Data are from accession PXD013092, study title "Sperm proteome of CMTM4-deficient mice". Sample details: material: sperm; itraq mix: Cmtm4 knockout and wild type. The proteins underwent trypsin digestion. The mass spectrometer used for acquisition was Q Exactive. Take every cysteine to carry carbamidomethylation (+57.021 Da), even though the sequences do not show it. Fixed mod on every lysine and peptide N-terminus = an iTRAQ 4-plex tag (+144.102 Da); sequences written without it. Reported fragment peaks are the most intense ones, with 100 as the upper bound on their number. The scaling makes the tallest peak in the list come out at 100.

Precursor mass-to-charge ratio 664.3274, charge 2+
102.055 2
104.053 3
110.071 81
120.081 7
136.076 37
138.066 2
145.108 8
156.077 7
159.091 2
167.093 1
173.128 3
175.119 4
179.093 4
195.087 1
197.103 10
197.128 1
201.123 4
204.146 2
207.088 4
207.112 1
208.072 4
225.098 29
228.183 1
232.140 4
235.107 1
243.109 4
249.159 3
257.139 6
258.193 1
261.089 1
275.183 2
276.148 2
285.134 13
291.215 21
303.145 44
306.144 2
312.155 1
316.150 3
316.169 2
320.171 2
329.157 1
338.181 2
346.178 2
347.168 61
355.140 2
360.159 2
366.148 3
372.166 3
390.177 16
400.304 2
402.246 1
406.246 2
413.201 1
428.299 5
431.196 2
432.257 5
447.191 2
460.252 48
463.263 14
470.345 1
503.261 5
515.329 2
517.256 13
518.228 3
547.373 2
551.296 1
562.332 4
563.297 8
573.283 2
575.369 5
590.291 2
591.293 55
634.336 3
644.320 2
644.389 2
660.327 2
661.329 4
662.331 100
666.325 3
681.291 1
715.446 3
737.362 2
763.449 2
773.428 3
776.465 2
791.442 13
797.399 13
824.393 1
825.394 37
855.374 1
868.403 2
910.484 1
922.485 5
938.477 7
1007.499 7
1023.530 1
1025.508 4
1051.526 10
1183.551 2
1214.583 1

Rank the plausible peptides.
SDIMAYLSHF - very high

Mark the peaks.
  303.145 y2 +HF
  390.177 y3 +S
  503.261 y4 +L
  666.325 y5 +Y
  737.362 y6 +A
  868.403 y7 +M
  232.140 b1 +S
  347.168 b2 +D
  460.252 b3 +I
  591.293 b4 +M
  662.331 b5 +A
  825.394 b6 +Y
  938.477 b7 +L
  1025.508 b8 +S
  285.134 y2-H2O
  372.166 y3-H2O
  329.157 b2-H2O
  573.283 b4-H2O
  644.320 b5-H2O
  1007.499 b8-H2O
  204.146 a1
  432.257 a3
  563.297 a4
  634.336 a5
  797.399 a6
  910.484 a7
  173.128 internal-LS-CO
  197.103 internal-SH-CO
  201.123 internal-LS
  207.088 internal-SH-H2O
  207.112 internal-AY-CO
  225.098 internal-SH
  235.107 internal-AY
  316.169 internal-IMA
  320.171 internal-LSH-H2O
  338.181 internal-LSH
  360.159 internal-DIM
  366.148 internal-MAY
  431.196 internal-DIMA
  104.053 imm M
  110.071 imm H
  120.081 imm F
  136.076 imm Y
  145.108 intact tag

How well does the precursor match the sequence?
Theoretical m/z = 664.3273, thus error = +0.2 ppm.

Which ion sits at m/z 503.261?
That's y4 at m/z 503.261, in other words the last 4 residues (LSHF), charge 1+.

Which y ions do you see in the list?
y2, y3, y4, y5, y6 and y7.

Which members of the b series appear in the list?
b1, b2, b3, b4, b5, b6, b7 and b8.